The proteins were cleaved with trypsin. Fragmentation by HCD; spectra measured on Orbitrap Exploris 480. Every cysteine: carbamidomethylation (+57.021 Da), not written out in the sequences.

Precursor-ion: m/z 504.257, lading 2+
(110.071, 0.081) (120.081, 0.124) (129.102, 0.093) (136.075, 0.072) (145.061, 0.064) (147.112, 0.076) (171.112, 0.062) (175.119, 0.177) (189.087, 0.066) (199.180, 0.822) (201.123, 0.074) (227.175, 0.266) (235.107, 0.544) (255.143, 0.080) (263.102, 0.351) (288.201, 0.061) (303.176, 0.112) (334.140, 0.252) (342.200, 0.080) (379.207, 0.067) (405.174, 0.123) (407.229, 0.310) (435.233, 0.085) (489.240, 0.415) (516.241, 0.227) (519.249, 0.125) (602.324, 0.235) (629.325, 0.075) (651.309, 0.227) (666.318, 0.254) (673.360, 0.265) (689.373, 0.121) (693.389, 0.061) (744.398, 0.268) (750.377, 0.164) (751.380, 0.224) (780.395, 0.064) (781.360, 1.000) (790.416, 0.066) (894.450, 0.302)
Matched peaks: immonium F at 120.081, y1 at 175.119, a2 at 235.107, b2 at 263.102, y3 at 303.176, b3 at 334.140, b4 at 405.174, y5 at 489.240, y6 at 602.324, y7 at 673.360, y8 at 744.398
Possible peptides:
1. DFAALGEAGR isolated at M+1: 0.85
2. ILDFGEGTR: 0.10
Another sequence also explains some of the peaks.
PTMs: none
Molecular formula: C43H67N13O15
Matched intensity: 35%
Stretches of unproven order: D1-F2, G6-E7, A8-G9